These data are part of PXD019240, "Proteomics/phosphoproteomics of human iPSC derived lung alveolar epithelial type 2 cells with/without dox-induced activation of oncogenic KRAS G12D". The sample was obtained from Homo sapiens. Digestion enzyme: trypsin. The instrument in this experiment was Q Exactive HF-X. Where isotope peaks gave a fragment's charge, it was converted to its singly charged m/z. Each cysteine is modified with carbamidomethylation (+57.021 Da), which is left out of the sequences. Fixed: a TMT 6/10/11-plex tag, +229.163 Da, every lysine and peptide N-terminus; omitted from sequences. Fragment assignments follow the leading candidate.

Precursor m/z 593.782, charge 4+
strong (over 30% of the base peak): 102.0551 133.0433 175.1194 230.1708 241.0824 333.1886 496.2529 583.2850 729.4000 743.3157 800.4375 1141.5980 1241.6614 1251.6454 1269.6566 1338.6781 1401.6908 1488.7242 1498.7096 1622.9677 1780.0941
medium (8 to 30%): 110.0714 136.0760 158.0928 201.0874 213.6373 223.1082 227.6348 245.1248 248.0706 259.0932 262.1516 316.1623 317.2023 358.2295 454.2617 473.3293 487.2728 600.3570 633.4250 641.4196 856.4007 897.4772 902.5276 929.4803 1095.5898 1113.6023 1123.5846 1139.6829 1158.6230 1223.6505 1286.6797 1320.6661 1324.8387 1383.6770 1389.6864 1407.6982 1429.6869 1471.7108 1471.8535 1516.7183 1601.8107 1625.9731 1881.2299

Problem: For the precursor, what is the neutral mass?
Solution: A neutral mass of 2371.099 Da follows from (m/z − 1.00728) × 4.

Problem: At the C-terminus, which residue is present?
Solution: R, arginine.

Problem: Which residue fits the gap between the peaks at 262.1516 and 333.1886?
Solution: Peak-to-peak difference 71.0370; matches alanine (A), residue mass 71.0371.

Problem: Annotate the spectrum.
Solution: 175.1194 (y1 +R) | 262.1516 (y2 +S) | 333.1886 (y3 +A) | 496.2529 (y4 +Y) | 583.2850 (y5 +S) | 743.3157 (y6 +C) | 856.4007 (y7 +L) | 317.2023 (b1 +S) | 454.2617 (b2 +H) | 227.6348 (b2²⁺) | 897.4772 (b6) | 1141.5980 (b8 +PF) | 1269.6566 (b9 +Q) | 1429.6869 (b10 +C) | 1516.7183 (b11 +S) | 158.0928 (y1-NH3) | 245.1248 (y2-NH3) | 316.1623 (y3-NH3) | 1123.5846 (b8-H2O) | 1251.6454 (b9-H2O) | 1498.7096 (b11-H2O) | 1113.6023 (a8) | 1241.6614 (a9) | 1401.6908 (a10) | 1488.7242 (a11) | 102.0551 (immonium E) | 110.0714 (immonium H) | 133.0433 (immonium C(cam)) | 136.0760 (immonium Y) | 230.1708 (cleaved tag)

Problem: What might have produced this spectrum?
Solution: SHTGERPFQCSLCSYASR - 0.99

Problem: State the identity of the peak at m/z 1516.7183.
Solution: The m/z 1516.7183 peak is b11, meaning the first 11 residues (SHTGERPFQCS), charge 1+.

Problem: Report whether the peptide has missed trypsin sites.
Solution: There are none.

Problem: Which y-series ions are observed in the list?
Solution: y1, y2, y3, y4, y5, y6 and y7.